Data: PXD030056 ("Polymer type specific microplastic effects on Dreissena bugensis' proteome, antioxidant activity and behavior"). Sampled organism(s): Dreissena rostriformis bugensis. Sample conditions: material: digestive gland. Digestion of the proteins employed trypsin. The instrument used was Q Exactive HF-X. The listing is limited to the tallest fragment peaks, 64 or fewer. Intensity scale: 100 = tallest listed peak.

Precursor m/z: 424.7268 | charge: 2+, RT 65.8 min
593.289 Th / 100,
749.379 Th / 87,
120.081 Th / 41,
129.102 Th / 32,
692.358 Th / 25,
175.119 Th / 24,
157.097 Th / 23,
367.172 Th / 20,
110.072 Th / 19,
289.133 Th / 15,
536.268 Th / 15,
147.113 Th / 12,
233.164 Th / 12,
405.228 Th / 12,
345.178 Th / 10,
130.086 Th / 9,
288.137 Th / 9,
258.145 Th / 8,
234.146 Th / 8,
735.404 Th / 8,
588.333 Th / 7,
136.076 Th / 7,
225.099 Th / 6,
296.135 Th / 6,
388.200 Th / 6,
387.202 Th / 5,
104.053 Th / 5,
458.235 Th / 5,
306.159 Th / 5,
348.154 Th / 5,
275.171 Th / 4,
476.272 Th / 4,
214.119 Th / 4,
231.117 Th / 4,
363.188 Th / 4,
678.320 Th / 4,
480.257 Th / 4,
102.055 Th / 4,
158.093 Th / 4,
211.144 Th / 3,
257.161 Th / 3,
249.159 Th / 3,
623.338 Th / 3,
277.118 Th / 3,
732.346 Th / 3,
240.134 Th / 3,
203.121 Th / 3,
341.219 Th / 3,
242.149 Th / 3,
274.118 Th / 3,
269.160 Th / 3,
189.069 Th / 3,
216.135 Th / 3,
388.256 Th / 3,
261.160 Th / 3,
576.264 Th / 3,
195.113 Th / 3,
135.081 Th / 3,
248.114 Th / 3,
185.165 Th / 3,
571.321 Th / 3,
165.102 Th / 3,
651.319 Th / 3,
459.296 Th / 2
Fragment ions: {"imm. M": 104.053, "a2": 129.102, "b2": 157.097, "y1-NH3": 158.093, "y1": 175.119, "int. GM": 189.069, "int. MV-CO": 203.121, "int. GVG": 214.119, "int. MV": 231.117, "int. VGM": 288.137, "y2-NH3": 289.133, "y2": 306.159, "y3-NH3": 388.200, "y3": 405.228, "y4": 536.268, "y5-NH3": 576.264, "y5": 593.289, "y6": 692.358, "y7-NH3": 732.346, "y7": 749.379}
Best match: VGVGMVMR (firm)
Modifications: none
Error: -2.1 ppm
Matched intensity: 58%
Bond coverage: 7 of 7
Neutral mass: 847.439 Da